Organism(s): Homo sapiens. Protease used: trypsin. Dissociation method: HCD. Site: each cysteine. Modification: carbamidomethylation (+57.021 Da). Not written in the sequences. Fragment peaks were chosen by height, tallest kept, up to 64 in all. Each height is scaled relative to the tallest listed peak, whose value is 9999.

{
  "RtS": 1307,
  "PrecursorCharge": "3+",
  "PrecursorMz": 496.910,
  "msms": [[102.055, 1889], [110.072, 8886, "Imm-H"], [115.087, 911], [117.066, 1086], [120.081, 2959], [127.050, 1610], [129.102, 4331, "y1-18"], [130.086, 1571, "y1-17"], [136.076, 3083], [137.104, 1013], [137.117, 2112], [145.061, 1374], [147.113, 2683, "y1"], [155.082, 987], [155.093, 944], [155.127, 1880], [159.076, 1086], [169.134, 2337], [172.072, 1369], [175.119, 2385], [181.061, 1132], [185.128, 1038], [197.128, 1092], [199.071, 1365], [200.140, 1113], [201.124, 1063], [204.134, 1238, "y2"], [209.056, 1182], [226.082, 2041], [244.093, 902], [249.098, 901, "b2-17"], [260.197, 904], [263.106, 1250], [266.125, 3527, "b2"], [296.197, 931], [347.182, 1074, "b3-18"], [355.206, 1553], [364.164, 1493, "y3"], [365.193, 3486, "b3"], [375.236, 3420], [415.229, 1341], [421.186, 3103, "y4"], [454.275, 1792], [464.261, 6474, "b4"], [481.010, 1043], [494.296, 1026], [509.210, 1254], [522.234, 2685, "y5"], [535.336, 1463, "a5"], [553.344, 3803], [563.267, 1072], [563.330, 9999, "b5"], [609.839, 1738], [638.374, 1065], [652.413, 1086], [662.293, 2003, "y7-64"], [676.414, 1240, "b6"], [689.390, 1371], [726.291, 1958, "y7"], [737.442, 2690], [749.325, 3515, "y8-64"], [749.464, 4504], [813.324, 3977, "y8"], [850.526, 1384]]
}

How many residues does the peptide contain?
A total of 14 residues.

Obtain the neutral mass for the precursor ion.
The calculation (m/z − 1.00728) × 3 returns 1487.708 Da.

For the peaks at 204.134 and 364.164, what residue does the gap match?
Between the peaks lies a gap of 160.030, matching cysteine (C) with carbamidomethylation, for which the residue mass is 160.031.

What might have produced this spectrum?
- HQVVVISGM(ox)TGCGK (0.90)

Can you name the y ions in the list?
y1, y2, y3, y4, y5, y7 and y8.